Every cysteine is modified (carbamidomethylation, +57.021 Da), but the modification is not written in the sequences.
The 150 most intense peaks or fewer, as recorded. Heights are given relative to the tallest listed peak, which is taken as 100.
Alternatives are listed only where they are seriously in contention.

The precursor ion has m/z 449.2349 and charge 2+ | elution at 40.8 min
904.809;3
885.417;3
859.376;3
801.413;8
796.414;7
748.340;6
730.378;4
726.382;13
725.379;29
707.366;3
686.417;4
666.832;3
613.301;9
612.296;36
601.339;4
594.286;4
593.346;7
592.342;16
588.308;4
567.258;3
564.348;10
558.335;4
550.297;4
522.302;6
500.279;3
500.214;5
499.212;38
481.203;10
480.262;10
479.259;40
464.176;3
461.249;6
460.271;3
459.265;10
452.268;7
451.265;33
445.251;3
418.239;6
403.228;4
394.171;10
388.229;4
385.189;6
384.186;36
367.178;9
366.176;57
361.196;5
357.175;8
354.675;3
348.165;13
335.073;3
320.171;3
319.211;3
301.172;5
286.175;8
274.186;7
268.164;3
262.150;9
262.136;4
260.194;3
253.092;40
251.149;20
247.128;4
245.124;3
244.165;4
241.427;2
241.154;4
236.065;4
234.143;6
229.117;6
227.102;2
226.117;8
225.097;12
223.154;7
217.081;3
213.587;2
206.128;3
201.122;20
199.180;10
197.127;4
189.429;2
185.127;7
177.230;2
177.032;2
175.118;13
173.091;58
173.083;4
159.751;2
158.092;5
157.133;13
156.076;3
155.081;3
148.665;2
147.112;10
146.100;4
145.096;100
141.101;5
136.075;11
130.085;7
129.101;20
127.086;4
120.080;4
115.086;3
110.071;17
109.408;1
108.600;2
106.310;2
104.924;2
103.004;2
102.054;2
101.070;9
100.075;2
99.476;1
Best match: TALIDHLD 0.99
Mods: none | Calculated mass: 896.4603 Da | Peptide ends: one end was not made by the enzyme
Annotated peaks:
- imm(H), 110.071
- a_2, 145.096
- a_2 M+1, 146.100
- b_2-H2O, 155.081
- AL-CO internal, 157.133
- b_2, 173.091
- AL internal, 185.127
- HL-CO internal, 223.154
- DH-CO internal, 225.097
- y_2-H2O, 229.117
- y_2, 247.128
- HL internal, 251.149
- DH internal, 253.092
- b_3-H2O, 268.164
- b_3, 286.175
- y_3-H2O, 366.176
- y_3-H2O M+1, 367.178
- y_3, 384.186
- y_3 M+1, 385.189
- LIDH internal, 479.259
- LIDH internal M+1, 480.262
- y_4-H2O, 481.203
- y_4, 499.212
- y_4 M+1, 500.214
- y_5-H2O, 594.286
- y_5, 612.296
- y_5 M+1, 613.301
- y_6-H2O, 707.366
- y_6, 725.379
- y_6 M+1, 726.382
- y_7, 796.414

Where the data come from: Protease used: trypsin. Recorded with HCD fragmentation (instrument: Orbitrap Fusion Lumos).